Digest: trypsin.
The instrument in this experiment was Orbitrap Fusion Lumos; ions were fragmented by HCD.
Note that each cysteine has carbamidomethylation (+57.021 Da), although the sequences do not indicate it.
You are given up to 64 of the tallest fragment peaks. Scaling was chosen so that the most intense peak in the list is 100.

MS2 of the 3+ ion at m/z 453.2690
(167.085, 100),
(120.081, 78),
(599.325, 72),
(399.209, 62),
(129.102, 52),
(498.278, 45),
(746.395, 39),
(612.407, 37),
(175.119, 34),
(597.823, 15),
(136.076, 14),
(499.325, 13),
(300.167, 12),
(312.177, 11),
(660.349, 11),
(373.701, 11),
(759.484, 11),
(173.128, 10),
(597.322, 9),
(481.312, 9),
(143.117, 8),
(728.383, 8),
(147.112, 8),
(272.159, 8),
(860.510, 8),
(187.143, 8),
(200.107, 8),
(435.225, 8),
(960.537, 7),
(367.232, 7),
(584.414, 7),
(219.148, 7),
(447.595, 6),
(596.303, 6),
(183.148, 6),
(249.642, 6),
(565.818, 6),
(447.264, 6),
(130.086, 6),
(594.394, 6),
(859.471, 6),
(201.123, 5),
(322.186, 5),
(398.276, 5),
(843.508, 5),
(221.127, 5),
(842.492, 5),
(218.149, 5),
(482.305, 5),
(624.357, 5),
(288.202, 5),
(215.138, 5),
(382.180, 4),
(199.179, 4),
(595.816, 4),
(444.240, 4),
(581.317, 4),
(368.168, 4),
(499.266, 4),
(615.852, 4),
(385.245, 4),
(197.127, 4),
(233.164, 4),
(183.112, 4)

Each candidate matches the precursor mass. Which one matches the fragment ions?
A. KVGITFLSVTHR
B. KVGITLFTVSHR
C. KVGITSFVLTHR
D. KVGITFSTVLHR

B, peptide KVGITLFTVSHR.

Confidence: almost certain, 99%
Marked peaks: {"175.119": "y1", "312.177": "y2", "399.209": "y3", "200.107": "y3^2", "498.278": "y4", "249.642": "y4^2", "599.325": "y5", "300.167": "y5^2", "746.395": "y6", "373.701": "y6^2", "859.471": "y7", "960.537": "y8", "565.818": "y10^2", "398.276": "b4", "499.325": "b5", "612.407": "b6", "759.484": "b7", "382.180": "y3-NH3", "581.317": "y5-H2O", "728.383": "y6-H2O", "481.312": "b5-H2O", "594.394": "b6-H2O", "843.508": "b8-NH3", "584.414": "a6", "447.264": "precursor-H2O^3", "447.595": "precursor-NH3^3", "173.128": "TV-CO internal", "183.112": "TV-H2O internal", "187.143": "IT-CO internal", "197.127": "IT-H2O internal", "201.123": "TV internal", "215.138": "IT internal", "272.159": "GIT internal", "385.245": "GITL internal", "435.225": "FTVS internal", "120.081": "Imm-F"}